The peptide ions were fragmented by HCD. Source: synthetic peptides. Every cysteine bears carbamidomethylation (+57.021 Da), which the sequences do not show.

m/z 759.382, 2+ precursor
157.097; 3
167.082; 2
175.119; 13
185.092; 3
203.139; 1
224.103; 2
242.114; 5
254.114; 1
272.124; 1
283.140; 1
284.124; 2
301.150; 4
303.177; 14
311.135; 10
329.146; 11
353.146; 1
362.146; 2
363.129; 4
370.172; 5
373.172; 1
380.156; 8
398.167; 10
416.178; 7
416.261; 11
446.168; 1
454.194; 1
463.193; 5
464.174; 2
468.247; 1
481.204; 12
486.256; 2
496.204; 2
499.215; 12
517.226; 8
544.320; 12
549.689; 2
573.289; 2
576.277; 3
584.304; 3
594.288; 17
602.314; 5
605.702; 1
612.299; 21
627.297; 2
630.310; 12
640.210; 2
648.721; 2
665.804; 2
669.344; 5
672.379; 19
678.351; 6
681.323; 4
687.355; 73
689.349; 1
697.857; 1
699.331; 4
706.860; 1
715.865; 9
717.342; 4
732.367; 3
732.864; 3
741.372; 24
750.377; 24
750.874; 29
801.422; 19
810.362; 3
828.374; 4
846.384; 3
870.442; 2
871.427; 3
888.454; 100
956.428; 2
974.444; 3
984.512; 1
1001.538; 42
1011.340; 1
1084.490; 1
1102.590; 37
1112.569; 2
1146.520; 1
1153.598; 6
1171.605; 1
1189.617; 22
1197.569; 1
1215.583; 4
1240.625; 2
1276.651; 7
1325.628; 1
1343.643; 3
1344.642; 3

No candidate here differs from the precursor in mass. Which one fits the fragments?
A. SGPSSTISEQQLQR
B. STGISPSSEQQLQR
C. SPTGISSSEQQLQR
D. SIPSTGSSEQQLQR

Chosen: A (SGPSSTISEQQLQR). The b and y ions that match come to 23 for A, 14 for B, 15 for C and 15 for D.

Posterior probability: 99%
Fragment assignments:
- 157.097: internal-PS-CO
- 167.082: internal-PS-H2O
- 175.119: y1+
- 185.092: internal-PS
- 224.103: b3-H2O+
- 242.114: b3+
- 254.114: internal-PSS-H2O
- 272.124: internal-PSS
- 301.150: a4+
- 303.177: y2+
- 311.135: b4-H2O+
- 329.146: b4+
- 373.172: internal-PSST
- 398.167: b5-H2O+
- 416.178: b5+
- 416.261: y3+
- 486.256: internal-PSSTI
- 499.215: b6-H2O+
- 517.226: b6+
- 544.320: y4+
- 573.289: internal-PSSTIS
- 602.314: a7+
- 612.299: b7-H2O+
- 630.310: b7+
- 672.379: y5+
- 678.351: y12-H2O++
- 687.355: y12++
- 689.349: a8+
- 699.331: b8-H2O+
- 706.860: y13-H2O++
- 715.865: y13++
- 717.342: b8+
- 750.377: precursor-H2O++
- 750.874: precursor-NH3++
- 801.422: y6+
- 828.374: b9-H2O+
- 846.384: b9+
- 870.442: y7-H2O+
- 871.427: y7-NH3+
- 888.454: y7+
- 956.428: b10-H2O+
- 974.444: b10+
- 984.512: y8-NH3+
- 1001.538: y8+
- 1084.490: b11-H2O+
- 1102.590: y9+
- 1171.605: y10-H2O+
- 1189.617: y10+
- 1197.569: b12-H2O+
- 1215.583: b12+
- 1276.651: y11+
- 1325.628: b13-H2O+
- 1343.643: b13+
- 1344.642: b13+ isotope